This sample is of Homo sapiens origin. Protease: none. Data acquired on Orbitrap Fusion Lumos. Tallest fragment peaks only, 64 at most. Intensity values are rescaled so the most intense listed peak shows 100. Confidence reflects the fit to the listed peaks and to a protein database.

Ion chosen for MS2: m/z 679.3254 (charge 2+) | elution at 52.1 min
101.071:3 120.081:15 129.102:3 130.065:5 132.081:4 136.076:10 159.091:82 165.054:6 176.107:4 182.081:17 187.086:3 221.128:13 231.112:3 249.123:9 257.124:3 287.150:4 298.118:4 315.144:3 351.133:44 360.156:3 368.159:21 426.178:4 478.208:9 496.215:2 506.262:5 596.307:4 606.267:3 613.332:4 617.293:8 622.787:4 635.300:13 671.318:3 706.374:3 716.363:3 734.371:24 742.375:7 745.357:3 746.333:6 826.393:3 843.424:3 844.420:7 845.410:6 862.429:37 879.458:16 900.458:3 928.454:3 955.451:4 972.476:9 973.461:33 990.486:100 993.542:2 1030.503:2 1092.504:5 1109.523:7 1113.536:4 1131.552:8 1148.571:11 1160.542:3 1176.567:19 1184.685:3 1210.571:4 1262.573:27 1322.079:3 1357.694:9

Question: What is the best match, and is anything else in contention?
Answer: FTEKEVQQWY - 99%

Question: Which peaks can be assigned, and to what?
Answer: 101.071 immonium Q, 120.081 immonium F, 136.076 immonium Y, 159.091 immonium W, 182.081 y1, 221.128 a2, 231.112 b2-H2O, 249.123 b2, 257.124 QQ internal, 287.150 QW-CO internal, 315.144 QW internal, 360.156 b3-H2O, 368.159 y2, 478.208 y3-H2O, 496.215 y3, 506.262 b4, 606.267 y4-H2O, 617.293 b5-H2O, 635.300 b5, 706.374 a6, 716.363 b6-H2O, 734.371 b6, 844.420 b7-H2O, 845.410 b7-NH3, 862.429 b7, 972.476 b8-H2O, 973.461 b8-NH3, 990.486 b8, 1092.504 y8-NH3, 1109.523 y8, 1148.571 a9, 1176.567 b9, 1210.571 y9

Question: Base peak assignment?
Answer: The ion at m/z 990.486 is b8, corresponding to the first 8 residues (FTEKEVQQ), charge 1+.

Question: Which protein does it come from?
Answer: Neuronal calcium sensor 1 (NCS1, P62166), residues 22 to 31.

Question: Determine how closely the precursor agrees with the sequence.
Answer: The computed m/z is 679.3248; the error is therefore +0.9 ppm.